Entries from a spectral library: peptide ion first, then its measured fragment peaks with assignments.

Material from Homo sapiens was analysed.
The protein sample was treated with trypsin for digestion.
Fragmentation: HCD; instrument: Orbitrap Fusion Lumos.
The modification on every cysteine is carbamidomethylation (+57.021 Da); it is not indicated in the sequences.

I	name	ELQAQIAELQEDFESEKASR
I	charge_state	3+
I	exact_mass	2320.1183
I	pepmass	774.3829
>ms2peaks
175.12	9 = y1
183.08	10 = int(AE-H2O)
185.13	11 = int(IA)
197.13	39
200.10	35 = int(QA)
201.09	25 = int(AE)
214.16	12 = int(LQ-CO)
215.14	59 = a2
225.12	35 = b2-H2O
242.15	37 = int(LQ)
243.13	14 = b2
258.11	7 = int(QE)
262.15	12 = y2
296.16	10 = int(IAE-H2O)
310.15	9
311.14	26
313.19	20 = int(LQA)
314.17	23 = int(IAE)
325.19	6
328.16	16 = int(QAQ)
333.19	24 = y3
341.18	7
353.18	100 = b3-H2O
371.19	30 = b3
379.20	8
407.19	7
424.22	39 = b4-H2O
425.21	13
441.25	9 = int(LQAQ)
442.23	21 = b4
461.28	19 = y4
477.24	6 = y8++
495.26	6
534.75	7 = y9++
552.28	7 = b5-H2O
553.27	6
573.34	9
590.32	7 = y5
599.27	7 = y10++
654.30	15 = y11-H2O++
654.79	24 = y11-NH3++
663.30	12 = y11++
665.37	6 = b6-H2O
677.36	37 = y6
719.85	28 = y12++
784.37	15 = y13++
806.40	30 = y7
819.88	38 = y14++
876.43	18 = y15++
931.45	6 = y16-H2O++
931.95	14 = y16-NH3++
953.47	50 = y8
975.98	8 = y17++
976.47	11 = y17++ iso1
1068.49	55 = y9
1179.53	14 = y10-H2O
1197.54	74 = y10
1307.60	11 = y11-H2O
1308.58	20 = y11-NH3
1325.60	51 = y11
1438.68	29 = y12
1567.72	18 = y13
1638.76	18 = y14
1639.76	20 = y14 iso1
$$$$
Match confidence: 0.99